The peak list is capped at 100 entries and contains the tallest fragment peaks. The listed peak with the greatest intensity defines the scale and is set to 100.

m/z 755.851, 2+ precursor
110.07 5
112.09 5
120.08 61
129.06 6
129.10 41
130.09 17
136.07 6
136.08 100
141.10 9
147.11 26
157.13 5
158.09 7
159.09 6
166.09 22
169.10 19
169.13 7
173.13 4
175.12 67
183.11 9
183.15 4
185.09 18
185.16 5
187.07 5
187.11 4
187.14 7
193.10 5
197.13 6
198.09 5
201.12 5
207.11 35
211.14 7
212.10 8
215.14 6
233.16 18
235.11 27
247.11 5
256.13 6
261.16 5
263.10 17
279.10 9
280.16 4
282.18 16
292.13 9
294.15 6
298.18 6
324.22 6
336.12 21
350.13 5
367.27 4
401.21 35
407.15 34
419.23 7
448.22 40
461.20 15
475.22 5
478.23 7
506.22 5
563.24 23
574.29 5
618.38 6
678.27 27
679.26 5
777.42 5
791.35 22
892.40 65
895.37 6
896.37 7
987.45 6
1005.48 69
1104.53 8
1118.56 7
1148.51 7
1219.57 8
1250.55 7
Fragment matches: 175.12 [y1], 448.22 [y4], 563.24 [y5], 678.27 [y6], 791.35 [y7], 892.40 [y8], 1005.48 [y9], 1104.53 [y10], 1219.57 [y11], 129.06 [b2], 292.13 [b3], 407.15 [b4], 506.22 [b5], 158.09 [y1-NH3], 478.23 [a5], 187.07 [internal AD], 187.14 [internal LT-CO], 197.13 [internal LT-H2O], 215.14 [internal LT], 279.10 [internal YD], 336.12 [internal GYD], 112.09 [imm. R-NH3], 136.08 [imm. Y]
Hits: {"AGYDVLTLDDSADR": "99%"}
Modified residues: none; Formula: C63H99N17O26; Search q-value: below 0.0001; Neutral mass: 1509.687 Da; Stretches of unproven order: A1-G2, S11-D13

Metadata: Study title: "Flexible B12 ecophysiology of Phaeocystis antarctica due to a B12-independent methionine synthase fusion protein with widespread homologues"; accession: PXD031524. The biological material was derived from Phaeocystis antarctica. Digestion: trypsin. MS/MS acquired on Q Exactive.